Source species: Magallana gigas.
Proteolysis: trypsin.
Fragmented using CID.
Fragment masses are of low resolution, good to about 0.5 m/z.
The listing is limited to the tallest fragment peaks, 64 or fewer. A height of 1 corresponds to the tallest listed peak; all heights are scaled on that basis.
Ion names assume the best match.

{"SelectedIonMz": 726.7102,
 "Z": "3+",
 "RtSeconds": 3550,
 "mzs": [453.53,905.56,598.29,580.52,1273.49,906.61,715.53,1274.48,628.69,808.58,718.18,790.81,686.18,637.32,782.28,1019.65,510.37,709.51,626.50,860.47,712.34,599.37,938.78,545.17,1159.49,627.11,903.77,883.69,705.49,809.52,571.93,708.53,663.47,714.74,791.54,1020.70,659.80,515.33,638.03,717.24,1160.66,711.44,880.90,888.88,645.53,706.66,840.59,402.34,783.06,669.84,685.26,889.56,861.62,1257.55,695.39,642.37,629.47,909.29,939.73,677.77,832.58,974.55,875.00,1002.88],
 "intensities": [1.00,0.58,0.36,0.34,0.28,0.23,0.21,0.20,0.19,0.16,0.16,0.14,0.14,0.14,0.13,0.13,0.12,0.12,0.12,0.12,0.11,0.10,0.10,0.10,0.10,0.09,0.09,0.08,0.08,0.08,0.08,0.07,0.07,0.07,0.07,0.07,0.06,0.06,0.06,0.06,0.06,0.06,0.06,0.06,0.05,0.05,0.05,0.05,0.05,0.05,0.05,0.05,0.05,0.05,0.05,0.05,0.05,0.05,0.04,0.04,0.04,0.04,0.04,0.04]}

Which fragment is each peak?
y3 +VQR 402.34
y5 +PV 598.29
y7 +PL 808.58
y8 +P 905.56
y8++ 453.53
y9 +N 1019.65
y9++ 510.37
y12++ +NNA 659.80
b4 515.33
b7 +TLM 860.47
b8 +N 974.55
b9++ +N 545.17
b10 +A 1159.49
b10++ 580.52
b11 +N 1273.49
b11++ 637.32
b12++ +P 686.18
b14++ +PL 790.81
b16++ +PV 888.88
b17++ +V 938.78
y5 isotope 599.37
y7 isotope 809.52
b7 isotope 861.62
y8 isotope 906.61
y9 isotope 1020.70
b10 isotope 1160.66
b11 isotope 1274.48

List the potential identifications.
HDYVTLMNNANPPLPVVQR, probability 99%